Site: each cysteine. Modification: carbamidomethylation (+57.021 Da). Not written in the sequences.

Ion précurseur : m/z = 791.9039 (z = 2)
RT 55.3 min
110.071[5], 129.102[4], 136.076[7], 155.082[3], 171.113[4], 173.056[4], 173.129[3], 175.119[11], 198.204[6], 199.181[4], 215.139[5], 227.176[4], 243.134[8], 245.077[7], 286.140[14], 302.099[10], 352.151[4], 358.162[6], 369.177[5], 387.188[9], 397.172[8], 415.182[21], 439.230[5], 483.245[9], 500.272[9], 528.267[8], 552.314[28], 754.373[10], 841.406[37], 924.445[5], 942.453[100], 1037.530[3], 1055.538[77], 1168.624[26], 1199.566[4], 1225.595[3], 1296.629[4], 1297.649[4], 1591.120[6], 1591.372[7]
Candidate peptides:
  LGDELLTSSDIYTR, confident
Formula: C68H111N17O26
Calculated mass: 1581.7886 Da
Matched intensity: 86%
Precursor neutral mass: 1581.793 Da
Stretches of unproven order: L1-G2, S9-D10, Y12-T13
Peak labels: [(175.119, "y1"), (439.230, "y3"), (552.314, "y4"), (754.373, "y6"), (841.406, "y7"), (942.453, "y8"), (1055.538, "y9"), (1168.624, "y10"), (171.113, "b2"), (286.140, "b3"), (415.182, "b4"), (528.267, "b5"), (924.445, "y8-H2O"), (1037.530, "y9-H2O"), (397.172, "b4-H2O"), (387.188, "a4"), (500.272, "a5"), (173.056, "int(GD)"), (199.181, "int(LL-CO)"), (215.139, "int(LT)"), (227.176, "int(LL)"), (243.134, "int(EL)"), (245.077, "int(DE)"), (302.099, "int(GDE)"), (358.162, "int(DEL)"), (136.076, "Imm-Y")]

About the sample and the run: Sample organism: Schistosoma mansoni. Recorded for this sample: material: esophageal fragment; time: adult, 45 days after mouse infection. Digestion of the proteins employed trypsin.